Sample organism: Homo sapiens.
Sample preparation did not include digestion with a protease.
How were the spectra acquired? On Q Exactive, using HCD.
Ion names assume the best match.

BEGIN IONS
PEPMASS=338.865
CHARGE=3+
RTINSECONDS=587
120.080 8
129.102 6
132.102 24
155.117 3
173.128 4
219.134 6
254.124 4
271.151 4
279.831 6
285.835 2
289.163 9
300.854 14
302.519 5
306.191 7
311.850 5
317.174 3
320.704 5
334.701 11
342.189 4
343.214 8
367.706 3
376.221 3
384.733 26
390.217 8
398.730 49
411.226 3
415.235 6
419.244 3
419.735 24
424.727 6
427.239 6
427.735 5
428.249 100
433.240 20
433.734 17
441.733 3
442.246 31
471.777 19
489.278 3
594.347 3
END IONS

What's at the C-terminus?
The residue is leucine or isoleucine (L/I).

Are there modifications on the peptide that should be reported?
No modification to report.

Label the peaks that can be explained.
{"132.102": "y1 +L", "219.134": "y2 +S", "271.151": "b2 +NR", "342.189": "b3 +A", "306.191": "b5++ +LR", "334.701": "b6++ +G", "398.730": "b7++ +Q", "442.246": "b8++ +S", "254.124": "b2-NH3", "594.347": "b5-NH3", "390.217": "b7-NH3++", "433.240": "b8-H2O++", "433.734": "b8-NH3++"}

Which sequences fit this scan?
1. NRALRGQSL [firm, 99%]